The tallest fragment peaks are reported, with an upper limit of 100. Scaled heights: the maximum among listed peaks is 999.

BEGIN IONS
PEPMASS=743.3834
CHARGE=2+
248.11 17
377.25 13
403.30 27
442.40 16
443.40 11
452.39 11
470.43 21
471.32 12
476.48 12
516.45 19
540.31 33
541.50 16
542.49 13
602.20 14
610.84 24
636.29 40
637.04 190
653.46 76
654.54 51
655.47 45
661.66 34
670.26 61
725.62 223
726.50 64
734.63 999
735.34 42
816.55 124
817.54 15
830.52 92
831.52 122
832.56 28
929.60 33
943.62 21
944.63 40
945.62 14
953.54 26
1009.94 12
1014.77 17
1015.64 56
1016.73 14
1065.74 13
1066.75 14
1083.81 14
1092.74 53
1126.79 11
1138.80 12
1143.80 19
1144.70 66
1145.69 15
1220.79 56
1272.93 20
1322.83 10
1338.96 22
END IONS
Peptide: QHQYIYHIGQAK (prob. 0.99)
Modified residues: none; Chemical formula: C68H100N20O18; Intensity explained: 46%; Backbone bonds with an ion: 5 of 11; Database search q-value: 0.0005; Protein: Uncharacterized protein (NWMN_2348, A0A0H3KAA6)
Ions assigned: 377.25 b3-NH3, 403.30 y4, 540.31 b4-NH3, 610.84 y10(2+), 734.63 precursor-H2O(2+), 816.55 y7, 817.54 y7 isotope, 929.60 y8, 953.54 b7-NH3, 1092.74 y9, 1220.79 y10

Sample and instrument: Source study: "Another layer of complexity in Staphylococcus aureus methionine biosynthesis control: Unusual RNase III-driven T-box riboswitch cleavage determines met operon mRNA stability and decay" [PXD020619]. Sample origin: Staphylococcus aureus subsp. aureus str. Newman. Sample details: strain: Newman; material: cells; medium: chemically defined medium without methionine; treatment: methionine addition after methionine deprivation; dose: 10 mM methionine. Enzyme used for proteolysis: trypsin. MS2 resolution: low (0.5 m/z tolerance).